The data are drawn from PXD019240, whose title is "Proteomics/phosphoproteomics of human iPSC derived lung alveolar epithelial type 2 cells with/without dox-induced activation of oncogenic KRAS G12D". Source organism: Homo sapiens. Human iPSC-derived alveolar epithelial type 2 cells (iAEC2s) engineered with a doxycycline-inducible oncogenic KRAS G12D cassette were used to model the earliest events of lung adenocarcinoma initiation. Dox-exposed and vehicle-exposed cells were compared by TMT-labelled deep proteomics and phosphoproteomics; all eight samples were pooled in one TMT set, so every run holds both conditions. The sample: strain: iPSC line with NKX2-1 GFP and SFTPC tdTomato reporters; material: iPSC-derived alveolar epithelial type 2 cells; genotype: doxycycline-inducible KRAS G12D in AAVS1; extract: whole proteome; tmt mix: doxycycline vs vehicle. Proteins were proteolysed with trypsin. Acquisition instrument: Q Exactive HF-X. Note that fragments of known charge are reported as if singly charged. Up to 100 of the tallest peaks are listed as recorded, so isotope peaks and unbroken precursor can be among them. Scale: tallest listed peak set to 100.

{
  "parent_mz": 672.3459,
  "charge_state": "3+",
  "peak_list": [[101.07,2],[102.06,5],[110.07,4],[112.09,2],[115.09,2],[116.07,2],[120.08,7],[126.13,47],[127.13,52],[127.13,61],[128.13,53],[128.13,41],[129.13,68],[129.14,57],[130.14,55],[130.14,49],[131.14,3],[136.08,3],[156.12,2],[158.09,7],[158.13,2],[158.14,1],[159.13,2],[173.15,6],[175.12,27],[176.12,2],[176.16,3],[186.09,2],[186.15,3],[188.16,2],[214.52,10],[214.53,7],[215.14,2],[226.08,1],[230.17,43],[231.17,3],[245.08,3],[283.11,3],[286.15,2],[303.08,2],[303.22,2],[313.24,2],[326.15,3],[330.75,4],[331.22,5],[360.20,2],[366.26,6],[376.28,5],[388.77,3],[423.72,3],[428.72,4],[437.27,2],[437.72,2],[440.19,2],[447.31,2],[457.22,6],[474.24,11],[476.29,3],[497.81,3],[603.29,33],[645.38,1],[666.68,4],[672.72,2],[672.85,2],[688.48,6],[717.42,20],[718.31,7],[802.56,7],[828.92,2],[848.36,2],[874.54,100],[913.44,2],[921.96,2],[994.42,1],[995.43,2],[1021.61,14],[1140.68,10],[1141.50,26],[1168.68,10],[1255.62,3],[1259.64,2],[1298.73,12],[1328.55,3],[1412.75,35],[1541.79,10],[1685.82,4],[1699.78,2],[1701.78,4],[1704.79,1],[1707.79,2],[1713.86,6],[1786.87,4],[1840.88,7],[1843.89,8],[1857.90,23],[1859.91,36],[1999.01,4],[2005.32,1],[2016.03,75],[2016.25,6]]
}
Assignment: [TMT6plex]-TK[TMT6plex]ADFFEDENGQR (prob. 0.99)
Formula: C82[13C]8H137N21[15N]2O29 | Calculated monoisotopic mass: 2014.0162 Da | Mass error: -0.1 ppm | Backbone bonds with an ion: 10 of 12 | Source protein: Fatty acid CoA ligase Acsl3 (ACSL3, O95573) | Organism: Homo sapiens | Measured neutral mass: 2014.016 Da
Identified fragments: 874.54 [b4], 129.13 [reporter], 127.13 [reporter], 129.14 [reporter], 130.14 [reporter], 128.13 [reporter], 127.13 [reporter], 130.14 [reporter], 126.13 [reporter], 230.17 [tag ion], 128.13 [reporter], 1412.75 [b8], 603.29 [y5], 175.12 [y1], 1141.50 [y9], 1021.61 [b5], 474.24 [y4], 1168.68 [b6], 1140.68 [a6], 1541.79 [b9], 718.31 [y6], 120.08 [imm(F)], 158.09 [y1-17], 688.48 [b2], 457.22 [y4-17], 102.06 [imm(E)], 331.22 [b1], 666.68 [p-17(3+)], 131.14 [reporter], 245.08 [internal ED], 231.17 [tag ion 13C], 112.09 [imm(R-17)], 303.22 [a1], 360.20 [y3], 176.12 [y1 13C], 101.07 [imm(Q)], 186.09 [internal GQ], 286.15 [y2-17], 994.42 [y8]